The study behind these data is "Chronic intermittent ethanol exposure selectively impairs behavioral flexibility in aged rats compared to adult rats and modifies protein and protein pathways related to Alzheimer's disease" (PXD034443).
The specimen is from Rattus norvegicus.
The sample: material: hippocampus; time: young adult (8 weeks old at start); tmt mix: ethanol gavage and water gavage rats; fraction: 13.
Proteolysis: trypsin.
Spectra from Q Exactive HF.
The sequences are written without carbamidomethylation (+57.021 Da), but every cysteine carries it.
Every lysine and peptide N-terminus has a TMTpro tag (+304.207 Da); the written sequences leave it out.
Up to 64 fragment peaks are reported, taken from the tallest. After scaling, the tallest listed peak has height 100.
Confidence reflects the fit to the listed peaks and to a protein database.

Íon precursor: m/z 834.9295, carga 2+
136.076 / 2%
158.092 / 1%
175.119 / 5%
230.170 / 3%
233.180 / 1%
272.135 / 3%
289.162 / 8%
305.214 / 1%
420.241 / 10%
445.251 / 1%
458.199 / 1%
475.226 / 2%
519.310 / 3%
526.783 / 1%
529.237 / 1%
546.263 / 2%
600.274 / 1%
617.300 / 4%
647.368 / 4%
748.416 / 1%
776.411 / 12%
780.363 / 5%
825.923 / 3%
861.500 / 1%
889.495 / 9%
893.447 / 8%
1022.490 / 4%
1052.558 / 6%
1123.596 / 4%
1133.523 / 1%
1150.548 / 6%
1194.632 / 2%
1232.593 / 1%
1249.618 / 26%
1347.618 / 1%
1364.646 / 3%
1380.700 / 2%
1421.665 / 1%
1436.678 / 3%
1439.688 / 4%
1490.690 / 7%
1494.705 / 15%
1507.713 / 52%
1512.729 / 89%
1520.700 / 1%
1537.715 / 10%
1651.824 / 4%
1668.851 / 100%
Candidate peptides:
  DVQELYAAGENR	high, 99%
Bonds covered: 10 of 11
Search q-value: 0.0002
Measured neutral mass: 1667.844 Da
Order taken from the database: G9-E10
Annotated peaks:
  1668.851 precursor+
  1249.618 y11+
  776.411 b4+
  420.241 b1+
  889.495 b5+
  289.162 y2+
  893.447 y8+
  1150.548 y10+
  1052.558 b6+
  175.119 y1+
  780.363 y7+
  1123.596 b7+
  1022.490 y9+
  647.368 b3+
  617.300 y6+
  519.310 b2+
  272.135 y2-NH3+
  825.923 precursor-H2O++
  1194.632 b8+
  546.263 y5+
  136.076 immonium Y
  475.226 y4+
  1380.700 b10+
  748.416 a4+
  1133.523 y10-NH3+
  861.500 a5+
  529.237 y5-NH3+
  305.214 tag ion
  600.274 y6-NH3+
  158.092 y1-NH3+
  458.199 y4-NH3+
  1232.593 y11-NH3+